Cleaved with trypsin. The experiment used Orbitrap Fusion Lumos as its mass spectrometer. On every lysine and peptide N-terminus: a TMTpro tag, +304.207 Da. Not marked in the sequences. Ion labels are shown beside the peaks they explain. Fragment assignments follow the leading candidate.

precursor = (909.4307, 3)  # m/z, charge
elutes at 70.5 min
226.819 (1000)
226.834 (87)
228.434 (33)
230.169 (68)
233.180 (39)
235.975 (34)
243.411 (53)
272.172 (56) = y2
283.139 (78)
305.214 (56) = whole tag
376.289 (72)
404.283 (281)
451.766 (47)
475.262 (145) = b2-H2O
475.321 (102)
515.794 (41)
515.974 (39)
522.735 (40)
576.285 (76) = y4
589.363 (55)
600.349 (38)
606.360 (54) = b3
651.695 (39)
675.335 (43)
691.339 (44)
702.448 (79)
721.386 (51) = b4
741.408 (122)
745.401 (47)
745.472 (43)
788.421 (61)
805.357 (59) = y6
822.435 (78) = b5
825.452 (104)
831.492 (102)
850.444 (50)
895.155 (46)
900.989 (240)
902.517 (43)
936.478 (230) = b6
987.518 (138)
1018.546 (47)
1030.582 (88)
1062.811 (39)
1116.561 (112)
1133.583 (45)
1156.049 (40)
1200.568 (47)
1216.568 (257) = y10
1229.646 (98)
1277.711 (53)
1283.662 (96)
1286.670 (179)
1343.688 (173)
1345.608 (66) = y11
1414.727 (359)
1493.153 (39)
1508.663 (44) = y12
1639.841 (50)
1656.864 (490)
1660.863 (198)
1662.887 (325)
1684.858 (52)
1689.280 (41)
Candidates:
#1 MGIDTNPANYEPNSINDNW(kyn)PR - 85%
#2 other - 15%
Modified residues: oxidation to kynurenine on W19
Share of listed intensity explained: 17%
Bonds covered: 10 of 20
Stretches of unproven order: M1-I3, P7-N9, P12-I15, N16-D17, N18-W19, P20-R21